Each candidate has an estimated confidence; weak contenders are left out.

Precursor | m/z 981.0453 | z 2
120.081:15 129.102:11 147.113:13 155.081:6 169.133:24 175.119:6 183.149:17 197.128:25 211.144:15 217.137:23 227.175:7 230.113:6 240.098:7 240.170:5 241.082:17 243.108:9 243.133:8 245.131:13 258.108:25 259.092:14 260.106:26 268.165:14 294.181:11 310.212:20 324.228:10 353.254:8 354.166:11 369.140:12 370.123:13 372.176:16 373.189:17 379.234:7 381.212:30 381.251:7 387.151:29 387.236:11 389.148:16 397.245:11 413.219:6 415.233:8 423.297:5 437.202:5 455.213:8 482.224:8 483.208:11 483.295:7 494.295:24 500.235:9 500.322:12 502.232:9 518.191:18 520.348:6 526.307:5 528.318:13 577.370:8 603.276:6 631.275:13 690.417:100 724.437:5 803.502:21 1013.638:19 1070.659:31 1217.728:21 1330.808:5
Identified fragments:
147.113 y1 +K
294.181 y2 +F
381.212 y3 +S
494.295 y4 +I
690.417 y6 +PV
803.502 y7 +L
1013.638 y9 +PI
1070.659 y10 +G
1217.728 y11 +F
1330.808 y12 +I
245.131 b2 +IM
373.189 b3 +Q
502.232 b4 +E
631.275 b5 +E
129.102 y1-H2O
217.137 a2
603.276 a5
268.165 GPI internal
310.212 LPV internal
324.228 PIL internal
354.166 EEI-H2O internal
369.140 QEE-H2O internal
372.176 EEI internal
381.251 GPIL internal
387.151 QEE internal
389.148 MQE internal
397.245 PVIS internal
415.233 IFGP internal
423.297 ILPV internal
500.235 QEEI internal
518.191 MQEE internal
520.348 PILPV internal
120.081 F immonium
Top hit: IMQEEIFGPILPVISFK [0.99]
Modified residues: none; Monoisotopic mass: 1960.0744 Da; Mass error: +0.9 ppm; Backbone bonds with an ion: 13 of 16; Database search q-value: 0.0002; Taxon: Treponema denticola; Observed mass: 1960.076 Da; Order not shown by the fragments: I1-M2, P9-I10, P12-V13

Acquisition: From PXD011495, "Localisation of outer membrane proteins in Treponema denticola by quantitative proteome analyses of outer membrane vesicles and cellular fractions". The sample analysed here came from Treponema denticola ATCC 35405. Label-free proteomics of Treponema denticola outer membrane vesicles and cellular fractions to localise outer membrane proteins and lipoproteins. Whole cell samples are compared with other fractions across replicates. Sample conditions: strain: ATCC 35405. Proteolysis: trypsin. Spectrometer: Q Exactive.